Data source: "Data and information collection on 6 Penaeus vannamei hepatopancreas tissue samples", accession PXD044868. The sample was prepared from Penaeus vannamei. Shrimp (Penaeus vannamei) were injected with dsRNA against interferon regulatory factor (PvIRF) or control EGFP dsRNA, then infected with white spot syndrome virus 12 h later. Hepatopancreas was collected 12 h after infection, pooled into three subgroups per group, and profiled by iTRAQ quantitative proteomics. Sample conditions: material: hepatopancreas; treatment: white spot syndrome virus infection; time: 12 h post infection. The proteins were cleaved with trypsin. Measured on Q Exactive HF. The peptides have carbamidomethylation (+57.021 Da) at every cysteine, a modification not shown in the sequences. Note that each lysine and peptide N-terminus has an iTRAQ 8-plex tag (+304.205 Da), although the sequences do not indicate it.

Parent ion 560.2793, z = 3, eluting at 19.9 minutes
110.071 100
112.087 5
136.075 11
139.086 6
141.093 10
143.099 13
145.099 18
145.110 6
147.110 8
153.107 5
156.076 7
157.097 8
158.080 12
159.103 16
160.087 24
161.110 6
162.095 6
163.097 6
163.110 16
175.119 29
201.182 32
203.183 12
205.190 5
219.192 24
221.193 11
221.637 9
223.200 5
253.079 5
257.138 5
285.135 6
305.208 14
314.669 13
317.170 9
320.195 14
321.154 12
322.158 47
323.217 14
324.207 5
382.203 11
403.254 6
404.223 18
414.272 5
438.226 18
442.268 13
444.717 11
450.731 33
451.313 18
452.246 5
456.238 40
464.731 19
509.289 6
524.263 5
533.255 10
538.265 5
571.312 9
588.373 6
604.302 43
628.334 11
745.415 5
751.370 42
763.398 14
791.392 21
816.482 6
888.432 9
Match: HEGYHFAEGTAR, firm, 99%
Modifications: only the fixed ones
Precursor error: -0.3 ppm
Protein match: Uncharacterized protein (C7M84_019121, A0A3R7NP48)
Protein's organism: Penaeus vannamei
Termini: one end was not made by the enzyme
Order not fixed by the main ion series: A7-E8, G9-A11
Assignments: {"imm H": 110.07, "y6": 604.30, "y7": 751.37, "y1": 175.12, "b4": 791.39, "b5^2": 464.73, "y4": 404.22, "a4": 763.40, "b3^2": 314.67, "b1": 442.27, "y8^2": 444.72, "imm Y": 136.08, "b3": 628.33, "b1^2": 221.64, "y8": 888.43, "b2": 571.31, "a1": 414.27, "b6^2": 538.27, "imm R-NH3": 112.09}